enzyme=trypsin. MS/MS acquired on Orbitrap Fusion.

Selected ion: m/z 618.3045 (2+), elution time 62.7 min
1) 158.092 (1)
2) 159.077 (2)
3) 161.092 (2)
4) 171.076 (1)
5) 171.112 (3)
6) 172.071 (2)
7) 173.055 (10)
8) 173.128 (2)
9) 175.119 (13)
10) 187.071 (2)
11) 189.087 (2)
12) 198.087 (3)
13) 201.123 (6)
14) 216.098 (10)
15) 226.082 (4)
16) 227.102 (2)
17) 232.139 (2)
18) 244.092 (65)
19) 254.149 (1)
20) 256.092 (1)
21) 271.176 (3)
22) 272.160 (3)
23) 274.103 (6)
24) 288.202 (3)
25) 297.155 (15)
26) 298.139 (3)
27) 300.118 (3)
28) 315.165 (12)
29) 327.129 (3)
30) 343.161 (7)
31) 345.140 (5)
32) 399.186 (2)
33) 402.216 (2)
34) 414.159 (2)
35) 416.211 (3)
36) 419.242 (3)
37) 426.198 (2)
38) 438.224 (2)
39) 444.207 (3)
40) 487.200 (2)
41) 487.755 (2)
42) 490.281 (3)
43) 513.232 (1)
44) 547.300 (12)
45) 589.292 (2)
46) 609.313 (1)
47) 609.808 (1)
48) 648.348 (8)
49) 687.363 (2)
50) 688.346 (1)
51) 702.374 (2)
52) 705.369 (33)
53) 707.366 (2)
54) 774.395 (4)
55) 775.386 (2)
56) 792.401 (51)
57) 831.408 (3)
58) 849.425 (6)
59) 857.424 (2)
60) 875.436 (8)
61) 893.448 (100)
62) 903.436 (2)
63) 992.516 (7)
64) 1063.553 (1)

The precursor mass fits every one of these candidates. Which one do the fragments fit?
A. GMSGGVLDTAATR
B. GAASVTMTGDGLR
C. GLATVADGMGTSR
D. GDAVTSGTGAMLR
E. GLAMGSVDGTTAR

D, peptide GDAVTSGTGAMLR. The counts of b and y ions that match are 1 for A, 2 for B, 2 for C, 15 for D and 2 for E.

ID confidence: secure
Annotated peaks: 175.119 y1 +R; 288.202 y2 +L; 419.242 y3 +M; 490.281 y4 +A; 547.300 y5 +G; 648.348 y6 +T; 705.369 y7 +G; 792.401 y8 +S; 893.448 y9 +T; 992.516 y10 +V; 1063.553 y11 +A; 173.055 b2 +GD; 244.092 b3 +A; 343.161 b4 +V; 444.207 b5 +T; 158.092 y1-NH3; 271.176 y2-NH3; 402.216 y3-NH3; 687.363 y7-H2O; 688.346 y7-NH3; 774.395 y8-H2O; 875.436 y9-H2O; 438.224 y9-H2O²⁺; 487.755 y10-H2O²⁺; 226.082 b3-H2O; 426.198 b5-H2O; 513.232 b6-H2O; 216.098 a3; 315.165 a4; 416.211 a5; 159.077 internal GT; 161.092 internal TS-CO; 171.076 internal TS-H2O; 171.112 internal AV; 173.128 internal VT-CO; 187.071 internal DA; 189.087 internal TS; 201.123 internal VT; 254.149 internal AVT-H2O; 272.160 internal AVT